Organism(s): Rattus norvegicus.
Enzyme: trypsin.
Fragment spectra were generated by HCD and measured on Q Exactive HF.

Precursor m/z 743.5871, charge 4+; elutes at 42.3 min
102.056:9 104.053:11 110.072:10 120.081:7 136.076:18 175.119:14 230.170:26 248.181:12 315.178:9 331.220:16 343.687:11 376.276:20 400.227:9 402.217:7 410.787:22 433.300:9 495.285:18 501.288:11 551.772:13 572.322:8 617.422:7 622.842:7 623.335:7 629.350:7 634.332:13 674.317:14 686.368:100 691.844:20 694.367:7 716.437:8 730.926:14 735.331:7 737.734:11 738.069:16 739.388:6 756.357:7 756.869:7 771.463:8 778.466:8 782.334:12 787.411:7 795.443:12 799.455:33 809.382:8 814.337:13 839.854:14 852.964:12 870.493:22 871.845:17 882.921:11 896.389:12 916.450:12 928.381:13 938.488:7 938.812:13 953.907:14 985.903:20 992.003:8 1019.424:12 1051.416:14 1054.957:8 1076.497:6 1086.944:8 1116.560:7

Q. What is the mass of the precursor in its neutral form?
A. Neutral mass = 4 × (m/z − 1.00728) = 2970.319 Da.

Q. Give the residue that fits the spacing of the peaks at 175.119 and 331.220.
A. Between the peaks lies a gap of 156.101, matching arginine (R), for which the residue mass is 156.101.

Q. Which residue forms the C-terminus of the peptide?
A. Arginine, R.

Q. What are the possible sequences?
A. (+229.16)-GDVAGGLAMDIDNC(+57.02)SVM(+15.99)AVDC(+57.02)EDRR
How sure: confident, 99%

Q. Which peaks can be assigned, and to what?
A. 102.06 -> imm(E), 104.05 -> imm(M), 175.12 -> y1+, 230.17 -> tag ion, 331.22 -> y2+, 402.22 -> b2+, 501.29 -> b3+, 572.32 -> b4+, 629.35 -> b5+, 686.37 -> b6+, 735.33 -> y5+, 782.33 -> y13-CH4SO++, 799.46 -> b7+, 814.34 -> y13++, 839.85 -> y14-CH4SO++, 870.49 -> b8+, 871.85 -> y14++, 896.39 -> y15-CH4SO++, 928.38 -> y15++, 953.91 -> y16-CH4SO++, 985.90 -> y16++, 1019.42 -> y17-CH4SO++, 1051.42 -> y17++, 1086.94 -> y18++, 1116.56 -> b10+